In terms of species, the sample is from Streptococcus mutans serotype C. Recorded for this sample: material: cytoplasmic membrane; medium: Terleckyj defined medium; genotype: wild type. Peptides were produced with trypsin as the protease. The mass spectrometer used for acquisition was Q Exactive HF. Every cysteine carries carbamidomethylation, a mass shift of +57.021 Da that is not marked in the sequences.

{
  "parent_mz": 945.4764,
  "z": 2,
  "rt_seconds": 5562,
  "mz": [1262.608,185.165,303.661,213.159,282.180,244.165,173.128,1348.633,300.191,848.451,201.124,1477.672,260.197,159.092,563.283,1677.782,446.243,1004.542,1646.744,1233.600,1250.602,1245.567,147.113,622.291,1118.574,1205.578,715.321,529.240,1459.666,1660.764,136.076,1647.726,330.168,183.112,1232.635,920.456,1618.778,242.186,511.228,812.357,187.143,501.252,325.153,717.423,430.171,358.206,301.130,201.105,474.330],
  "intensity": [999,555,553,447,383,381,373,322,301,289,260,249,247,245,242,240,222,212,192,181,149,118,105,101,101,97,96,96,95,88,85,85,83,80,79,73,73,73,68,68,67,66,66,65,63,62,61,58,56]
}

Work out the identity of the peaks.
int SI-CO: 173.128
int SI-H2O: 183.112
a2: 185.165
int SI: 201.124
b2: 213.159
y2-H2O: 242.186
y2: 260.197
b3-H2O: 282.180
b3: 300.191
y4: 474.330
y6: 717.423
y7: 848.451
y9: 1004.542
y10: 1118.574
y11: 1233.600
y12: 1348.633
y13-H2O: 1459.666
y13: 1477.672
y15-NH3: 1660.764
y15: 1677.782

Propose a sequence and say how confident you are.
#1 IVSIEDDNGVMQDTIKL (99%)

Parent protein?
Nicotinate phosphoribosyltransferase (IGS65_005590, A0AAX1K0Z5), residues 330 to 346.

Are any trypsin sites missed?
n = 1; after K16.

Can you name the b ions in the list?
b2 and b3.

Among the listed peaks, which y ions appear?
y2, y4, y6, y7, y9, y10, y11, y12, y13 and y15.